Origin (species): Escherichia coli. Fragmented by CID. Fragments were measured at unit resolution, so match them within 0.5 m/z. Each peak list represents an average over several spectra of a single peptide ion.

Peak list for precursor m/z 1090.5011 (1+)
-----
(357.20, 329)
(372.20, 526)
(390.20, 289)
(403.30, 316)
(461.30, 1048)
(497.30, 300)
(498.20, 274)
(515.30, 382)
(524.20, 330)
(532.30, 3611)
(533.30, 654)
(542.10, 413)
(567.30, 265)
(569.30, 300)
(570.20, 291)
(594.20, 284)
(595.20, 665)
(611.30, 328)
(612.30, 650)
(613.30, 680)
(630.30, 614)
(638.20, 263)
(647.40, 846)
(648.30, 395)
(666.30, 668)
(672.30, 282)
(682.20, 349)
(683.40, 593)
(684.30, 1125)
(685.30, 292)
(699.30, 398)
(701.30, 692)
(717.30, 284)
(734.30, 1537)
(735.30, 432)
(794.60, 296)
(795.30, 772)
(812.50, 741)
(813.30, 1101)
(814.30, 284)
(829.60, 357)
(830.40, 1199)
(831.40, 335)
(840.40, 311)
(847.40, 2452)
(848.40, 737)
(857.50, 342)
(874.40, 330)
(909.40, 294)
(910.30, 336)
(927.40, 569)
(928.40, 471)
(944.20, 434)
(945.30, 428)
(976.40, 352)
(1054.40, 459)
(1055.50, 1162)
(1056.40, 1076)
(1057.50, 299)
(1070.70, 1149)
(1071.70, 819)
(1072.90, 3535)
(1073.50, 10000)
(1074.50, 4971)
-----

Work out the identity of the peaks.
  461.30 y4
  532.30 y5
  647.40 y6
  734.30 y7
  847.40 y8
  830.40 b8
  684.30 b7-NH3
  1073.50 prec-NH3
  533.30 y5 isotope
  648.30 y6 isotope
  685.30 b7-NH3 isotope
  735.30 y7 isotope
  831.40 b8 isotope
  848.40 y8 isotope

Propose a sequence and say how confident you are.
NELSDAAENK [firm]

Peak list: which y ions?
y4, y5, y6, y7 and y8.